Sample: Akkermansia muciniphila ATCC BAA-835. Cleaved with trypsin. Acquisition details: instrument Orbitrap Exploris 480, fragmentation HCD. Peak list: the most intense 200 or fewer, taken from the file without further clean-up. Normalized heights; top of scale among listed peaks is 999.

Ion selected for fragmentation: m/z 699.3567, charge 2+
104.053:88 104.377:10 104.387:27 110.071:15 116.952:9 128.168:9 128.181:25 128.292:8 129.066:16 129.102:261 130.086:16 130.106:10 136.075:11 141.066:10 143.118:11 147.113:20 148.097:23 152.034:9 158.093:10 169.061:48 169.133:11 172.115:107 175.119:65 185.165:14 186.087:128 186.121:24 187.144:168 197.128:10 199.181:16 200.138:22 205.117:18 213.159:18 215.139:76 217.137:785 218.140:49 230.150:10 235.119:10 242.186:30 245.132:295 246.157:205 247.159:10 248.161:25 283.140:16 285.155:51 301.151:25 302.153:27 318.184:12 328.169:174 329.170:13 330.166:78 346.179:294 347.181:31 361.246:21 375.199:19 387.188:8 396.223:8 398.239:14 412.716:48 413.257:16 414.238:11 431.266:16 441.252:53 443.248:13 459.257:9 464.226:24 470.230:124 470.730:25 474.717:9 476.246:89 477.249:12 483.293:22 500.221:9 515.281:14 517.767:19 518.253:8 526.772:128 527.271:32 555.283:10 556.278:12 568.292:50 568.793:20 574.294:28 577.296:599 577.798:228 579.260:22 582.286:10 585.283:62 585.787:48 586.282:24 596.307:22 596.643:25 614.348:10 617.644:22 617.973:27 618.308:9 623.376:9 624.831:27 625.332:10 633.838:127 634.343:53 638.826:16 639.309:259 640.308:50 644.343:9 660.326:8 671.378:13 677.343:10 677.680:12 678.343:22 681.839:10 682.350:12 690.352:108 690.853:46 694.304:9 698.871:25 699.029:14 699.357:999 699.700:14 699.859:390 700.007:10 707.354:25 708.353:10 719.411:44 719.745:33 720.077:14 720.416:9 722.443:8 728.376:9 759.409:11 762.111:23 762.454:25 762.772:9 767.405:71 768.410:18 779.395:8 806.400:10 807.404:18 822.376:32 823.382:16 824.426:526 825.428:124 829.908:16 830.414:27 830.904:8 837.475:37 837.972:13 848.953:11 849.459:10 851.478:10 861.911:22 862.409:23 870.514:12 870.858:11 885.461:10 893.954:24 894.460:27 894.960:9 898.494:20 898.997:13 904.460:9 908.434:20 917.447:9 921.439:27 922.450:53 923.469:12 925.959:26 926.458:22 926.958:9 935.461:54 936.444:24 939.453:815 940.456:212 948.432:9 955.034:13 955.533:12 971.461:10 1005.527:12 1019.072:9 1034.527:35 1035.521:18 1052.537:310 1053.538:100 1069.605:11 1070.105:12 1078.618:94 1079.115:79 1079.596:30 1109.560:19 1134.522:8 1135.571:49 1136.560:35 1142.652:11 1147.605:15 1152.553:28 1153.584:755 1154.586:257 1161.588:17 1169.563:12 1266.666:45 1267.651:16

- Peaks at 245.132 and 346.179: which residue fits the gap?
  Observed 101.047, residue mass 101.048, matched to threonine (T).

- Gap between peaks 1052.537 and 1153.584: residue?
  They sit 101.047 apart, and that matches threonine (T) (residue mass 101.048).

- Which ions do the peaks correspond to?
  {"104.053": "imm. M", "136.075": "imm. Y", "158.093": "y1-NH3", "175.119": "y1", "187.144": "internal IT-CO", "197.128": "internal IT-H2O", "215.139": "internal IT", "217.137": "a2", "218.140": "a2 iso1", "245.132": "b2", "246.157": "y2", "247.159": "y2 iso1", "301.151": "internal DGK", "318.184": "a3", "328.169": "b3-H2O", "329.170": "b3-H2O iso1", "330.166": "internal TID", "346.179": "b3", "347.181": "b3 iso1", "375.199": "y3", "387.188": "internal TIDG", "412.716": "y7^2+", "441.252": "b4-H2O", "443.248": "internal ITID", "470.230": "y8^2+", "470.730": "y8^2+ iso1", "476.246": "y4", "477.249": "y4 iso1", "517.767": "y9-H2O^2+", "518.253": "y9-NH3^2+", "526.772": "y9^2+", "527.271": "y9^2+ iso1", "556.278": "b5-H2O", "568.292": "y10-H2O^2+", "568.793": "y10-H2O^2+ iso1", "574.294": "b5", "577.296": "y10^2+", "577.798": "y10^2+ iso1", "624.831": "y11-H2O^2+", "625.332": "y11-H2O^2+ iso1", "633.838": "y11^2+", "634.343": "y11^2+ iso1", "639.309": "y5", "640.308": "y5 iso1", "690.352": "parent-H2O^2+", "690.853": "parent-H2O^2+ iso1", "699.357": "parent^2+", "699.859": "parent^2+ iso1", "759.409": "b7", "767.405": "y6", "768.410": "y6 iso1", "807.404": "y7-NH3", "824.426": "y7", "825.428": "y7 iso1", "904.460": "b8-H2O", "921.439": "y8-H2O", "939.453": "y8", "940.456": "y8 iso1", "1034.527": "y9-H2O", "1035.521": "y9-H2O iso1", "1052.537": "y9", "1053.538": "y9 iso1", "1135.571": "y10-H2O", "1136.560": "y10-NH3", "1152.553": "b10", "1153.584": "y10", "1154.586": "y10 iso1", "1266.666": "y11"}

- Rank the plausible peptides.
  MITIDGKYTEAR (prob. 0.99)
Probable second peptide in the scan: GQVIIKPGTVKPHKNFKAEVYVLTK, 4+, precursor 699.41. Ions: y1 147.113, b2 186.087, y2 248.161, b3 285.155, y3 361.246, b4 398.239, y5 623.376, y6 722.443